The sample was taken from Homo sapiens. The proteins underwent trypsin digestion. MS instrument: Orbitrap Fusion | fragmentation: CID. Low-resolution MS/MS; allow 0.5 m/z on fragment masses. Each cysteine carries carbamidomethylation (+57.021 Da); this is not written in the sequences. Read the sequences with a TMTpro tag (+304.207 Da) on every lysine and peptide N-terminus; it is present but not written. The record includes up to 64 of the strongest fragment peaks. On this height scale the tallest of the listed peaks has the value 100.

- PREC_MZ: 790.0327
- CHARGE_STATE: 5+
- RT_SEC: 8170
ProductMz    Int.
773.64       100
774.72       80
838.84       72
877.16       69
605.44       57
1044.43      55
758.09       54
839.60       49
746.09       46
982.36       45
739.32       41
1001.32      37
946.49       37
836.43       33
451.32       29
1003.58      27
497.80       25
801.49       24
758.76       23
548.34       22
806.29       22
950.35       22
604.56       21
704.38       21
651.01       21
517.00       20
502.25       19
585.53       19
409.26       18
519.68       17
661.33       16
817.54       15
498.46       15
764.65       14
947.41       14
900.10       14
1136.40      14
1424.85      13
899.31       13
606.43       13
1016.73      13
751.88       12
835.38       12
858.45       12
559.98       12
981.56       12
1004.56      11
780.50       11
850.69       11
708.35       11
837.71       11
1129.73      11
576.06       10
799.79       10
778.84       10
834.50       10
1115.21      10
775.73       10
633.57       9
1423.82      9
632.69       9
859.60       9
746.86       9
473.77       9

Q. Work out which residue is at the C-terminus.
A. Lysine (K)

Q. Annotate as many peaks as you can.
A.
451.32 → y1
548.34 → y2
576.06 → y5^2
604.56 → y6^2
605.44 → y3
606.43 → y3 iso1
704.38 → b4
739.32 → y16^3
746.09 → y9^2
758.09 → y17^3
773.64 → b12^2
817.54 → b5
838.84 → y19^3
877.16 → y20^3
946.49 → b6
947.41 → b6 iso1
1003.58 → b7
1004.56 → b7 iso1
1423.82 → y22^2

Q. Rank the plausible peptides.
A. GDINIEGPSMNIEGPDLNVEGPEGGLKGPK
Confidence: 0.99

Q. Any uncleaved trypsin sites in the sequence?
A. The peptide has 1, after K27.

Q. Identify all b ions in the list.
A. b4, b5, b6, b7 and b12.